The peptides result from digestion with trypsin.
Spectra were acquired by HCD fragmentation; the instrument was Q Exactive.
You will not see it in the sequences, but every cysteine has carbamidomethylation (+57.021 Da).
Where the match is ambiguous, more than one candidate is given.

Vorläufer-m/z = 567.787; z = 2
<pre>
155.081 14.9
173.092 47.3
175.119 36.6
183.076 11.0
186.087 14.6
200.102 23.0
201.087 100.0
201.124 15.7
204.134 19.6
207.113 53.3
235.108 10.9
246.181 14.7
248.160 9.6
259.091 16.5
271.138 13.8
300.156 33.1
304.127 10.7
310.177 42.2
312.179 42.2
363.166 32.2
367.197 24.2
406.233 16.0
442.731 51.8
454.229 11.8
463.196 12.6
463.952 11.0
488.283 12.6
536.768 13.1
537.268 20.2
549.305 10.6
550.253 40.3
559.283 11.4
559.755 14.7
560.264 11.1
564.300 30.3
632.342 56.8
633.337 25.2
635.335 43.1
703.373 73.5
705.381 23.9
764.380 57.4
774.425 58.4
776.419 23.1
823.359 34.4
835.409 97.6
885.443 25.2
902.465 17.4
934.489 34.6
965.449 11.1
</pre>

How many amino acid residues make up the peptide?
Residue count: 12.

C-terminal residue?
Residue: lysine (K).

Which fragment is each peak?
201.087 b_2, 835.409 y_9, 764.380 y_8, 173.092 a_2, 635.335 y_7, 934.489 y_10, 300.156 b_3, 564.300 y_6, 406.233 y_4, 559.283 parent-NH3(2+), 183.076 b_2-H2O

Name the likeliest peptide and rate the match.
  AEVAEAGTTASK [almost certain]

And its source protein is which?
Auxin transport protein BIG isoform X1 (LOC107802006, A0AC58T0U8, Nicotiana tabacum), residues 3133 to 3144.